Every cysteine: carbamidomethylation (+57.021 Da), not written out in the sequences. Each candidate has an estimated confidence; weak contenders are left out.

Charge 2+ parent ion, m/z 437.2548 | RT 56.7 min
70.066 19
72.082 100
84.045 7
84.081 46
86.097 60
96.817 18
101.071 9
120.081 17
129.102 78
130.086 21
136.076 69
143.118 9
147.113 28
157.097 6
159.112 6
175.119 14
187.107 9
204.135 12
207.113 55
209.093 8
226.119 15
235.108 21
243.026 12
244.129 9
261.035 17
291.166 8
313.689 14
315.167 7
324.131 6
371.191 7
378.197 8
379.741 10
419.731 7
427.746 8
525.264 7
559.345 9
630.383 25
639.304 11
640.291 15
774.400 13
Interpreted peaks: imm. K-NH3 84.08, imm. L/I 86.10, y1-H2O 129.10, y1-NH3 130.09, y1 147.11, b2-H2O 226.12, b2 244.13, b3 315.17, internal ALDA 371.19, y7++ 379.74, b5-H2O 525.26, y5 559.35, y6 630.38
Candidate: DKALDAIK (near certain)
Monoisotopic mass: 872.4967 Da
Bonds covered: 4 of 7
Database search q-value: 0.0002
Observed mass: 872.495 Da
Residues whose order the peaks leave open: L4-I7

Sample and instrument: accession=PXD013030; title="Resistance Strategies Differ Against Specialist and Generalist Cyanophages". Sample details: organism: Synechococcus; treatment: uninfected. Digestion protease: trypsin. The peptide ions were fragmented by HCD; the mass spectrometer was Q Exactive.